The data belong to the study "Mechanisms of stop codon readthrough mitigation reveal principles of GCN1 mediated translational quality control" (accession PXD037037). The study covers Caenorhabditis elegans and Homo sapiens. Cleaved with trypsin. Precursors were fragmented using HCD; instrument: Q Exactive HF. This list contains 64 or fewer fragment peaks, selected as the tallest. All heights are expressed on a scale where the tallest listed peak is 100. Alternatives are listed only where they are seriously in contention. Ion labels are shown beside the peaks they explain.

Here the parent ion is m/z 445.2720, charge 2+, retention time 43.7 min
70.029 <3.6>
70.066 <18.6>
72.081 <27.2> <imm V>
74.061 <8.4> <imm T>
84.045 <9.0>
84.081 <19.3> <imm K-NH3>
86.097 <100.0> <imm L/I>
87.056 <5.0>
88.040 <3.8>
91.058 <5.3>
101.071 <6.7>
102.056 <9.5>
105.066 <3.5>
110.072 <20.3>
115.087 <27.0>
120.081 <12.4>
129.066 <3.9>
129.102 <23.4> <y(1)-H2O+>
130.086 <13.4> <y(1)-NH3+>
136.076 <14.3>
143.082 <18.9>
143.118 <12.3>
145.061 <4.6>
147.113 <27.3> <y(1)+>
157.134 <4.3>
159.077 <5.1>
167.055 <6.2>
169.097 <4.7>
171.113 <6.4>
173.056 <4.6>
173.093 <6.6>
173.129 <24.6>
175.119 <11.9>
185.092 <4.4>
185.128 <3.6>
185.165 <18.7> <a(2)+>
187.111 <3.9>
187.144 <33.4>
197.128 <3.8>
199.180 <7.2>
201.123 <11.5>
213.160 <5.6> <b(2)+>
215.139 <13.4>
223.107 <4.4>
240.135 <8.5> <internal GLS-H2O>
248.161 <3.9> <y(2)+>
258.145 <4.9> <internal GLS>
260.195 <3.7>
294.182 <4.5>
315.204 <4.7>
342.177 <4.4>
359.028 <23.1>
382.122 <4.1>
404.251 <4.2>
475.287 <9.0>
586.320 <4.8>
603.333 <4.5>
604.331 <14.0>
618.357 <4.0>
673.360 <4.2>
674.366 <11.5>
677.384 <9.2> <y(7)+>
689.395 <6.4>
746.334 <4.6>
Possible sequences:
1) IVAGLSTTK	fairly confident
PTMs: none
Elemental formula: C39H72N10O13
Precursor error: +1.6 ppm
Bonds covered: 3 of 8
Protein: Laminin subunit alpha lam-3 (lam-3, G5ECE3)
Location: 1482-1490
Species: Caenorhabditis elegans